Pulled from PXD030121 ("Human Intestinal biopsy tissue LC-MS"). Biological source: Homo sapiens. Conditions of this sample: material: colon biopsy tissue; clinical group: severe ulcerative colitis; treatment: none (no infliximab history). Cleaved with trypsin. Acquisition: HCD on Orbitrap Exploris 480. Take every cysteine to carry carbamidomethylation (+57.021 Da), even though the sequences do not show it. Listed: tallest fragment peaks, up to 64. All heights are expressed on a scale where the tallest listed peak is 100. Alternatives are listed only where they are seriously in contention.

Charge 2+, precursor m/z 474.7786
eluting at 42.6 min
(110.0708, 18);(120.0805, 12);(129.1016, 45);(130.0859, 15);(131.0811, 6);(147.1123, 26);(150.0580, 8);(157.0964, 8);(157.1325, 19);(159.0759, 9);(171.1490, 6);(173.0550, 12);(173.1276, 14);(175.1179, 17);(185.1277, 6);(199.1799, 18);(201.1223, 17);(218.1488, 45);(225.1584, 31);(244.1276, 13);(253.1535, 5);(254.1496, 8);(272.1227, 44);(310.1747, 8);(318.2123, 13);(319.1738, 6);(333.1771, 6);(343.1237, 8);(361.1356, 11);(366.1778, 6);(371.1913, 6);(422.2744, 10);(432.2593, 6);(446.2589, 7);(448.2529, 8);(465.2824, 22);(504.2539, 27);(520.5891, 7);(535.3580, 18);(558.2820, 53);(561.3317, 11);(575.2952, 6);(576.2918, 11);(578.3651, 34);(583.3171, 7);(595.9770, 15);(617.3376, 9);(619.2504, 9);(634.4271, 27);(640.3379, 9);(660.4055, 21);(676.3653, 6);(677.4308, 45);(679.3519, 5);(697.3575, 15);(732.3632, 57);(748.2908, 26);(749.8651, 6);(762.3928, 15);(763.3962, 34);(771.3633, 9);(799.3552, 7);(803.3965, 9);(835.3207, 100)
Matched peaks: 147.11 (y1 +K) | 318.21 (y2 +K[+43.0058]) | 465.28 (y3 +F) | 578.37 (y4 +L) | 677.43 (y5 +V) | 173.06 (b2 +DG) | 272.12 (b3 +V) | 371.19 (b4 +V) | 129.10 (y1-H2O) | 130.09 (y1-NH3) | 448.25 (y3-NH3) | 561.33 (y4-NH3) | 660.41 (y5-NH3) | 244.13 (a3) | 432.26 (int. LFK[+43.0058]) | 120.08 (immonium F)
Assignment: DGVVLFK[+43.0058]K [90%]
Modified residues: carbamylation on K7
Molecular formula: C44H73N11O12
Theoretical neutral mass: 947.5440 Da
Cleavages seen: 6 of 7
Protein: Protein disulfide-isomerase (P4HB, P07237)
Location: 201-208
Organism: Homo sapiens
Precursor neutral mass: 947.543 Da
Order not fixed by the main ion series: D1-G2